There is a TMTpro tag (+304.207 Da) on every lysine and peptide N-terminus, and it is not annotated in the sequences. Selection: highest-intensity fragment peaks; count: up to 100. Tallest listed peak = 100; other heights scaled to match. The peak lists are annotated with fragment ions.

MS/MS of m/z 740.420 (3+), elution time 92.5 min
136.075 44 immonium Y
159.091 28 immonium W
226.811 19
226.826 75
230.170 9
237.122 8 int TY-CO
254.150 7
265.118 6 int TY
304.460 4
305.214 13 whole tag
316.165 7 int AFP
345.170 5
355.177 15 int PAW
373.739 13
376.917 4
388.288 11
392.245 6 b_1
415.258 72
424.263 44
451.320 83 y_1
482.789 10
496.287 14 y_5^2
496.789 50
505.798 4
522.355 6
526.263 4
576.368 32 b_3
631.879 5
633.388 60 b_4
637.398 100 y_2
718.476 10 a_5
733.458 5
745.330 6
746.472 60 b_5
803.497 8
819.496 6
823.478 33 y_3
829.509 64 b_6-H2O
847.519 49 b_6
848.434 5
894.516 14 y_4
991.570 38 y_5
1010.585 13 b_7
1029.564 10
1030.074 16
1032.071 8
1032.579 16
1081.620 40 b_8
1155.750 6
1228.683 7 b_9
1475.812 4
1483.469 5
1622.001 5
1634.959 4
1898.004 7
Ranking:
#1 SALGLTYAFPAWWK	99%
Calculated mass: 2218.2436 Da | Protein: Putative serine/threonine protein phosphatase (Bd2641, Q6MJX5) | Position in protein: 577-590 | Organism: Bdellovibrio bacteriovorus

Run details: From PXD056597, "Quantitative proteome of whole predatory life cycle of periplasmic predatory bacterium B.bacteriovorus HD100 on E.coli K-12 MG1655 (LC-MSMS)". Origin (species): Bdellovibrio bacteriovorus HD100. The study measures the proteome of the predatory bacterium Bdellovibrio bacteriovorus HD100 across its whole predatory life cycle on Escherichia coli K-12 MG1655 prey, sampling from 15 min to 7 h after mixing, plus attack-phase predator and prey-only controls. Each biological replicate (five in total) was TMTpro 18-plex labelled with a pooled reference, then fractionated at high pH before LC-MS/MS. Recorded for this sample: strain: HD100 and K-12 MG1655; material: cell pellet; genotype: wild type; medium: Ca/HEPES buffer. Proteolysis was carried out with trypsin. Instrument of acquisition: Orbitrap Fusion Lumos.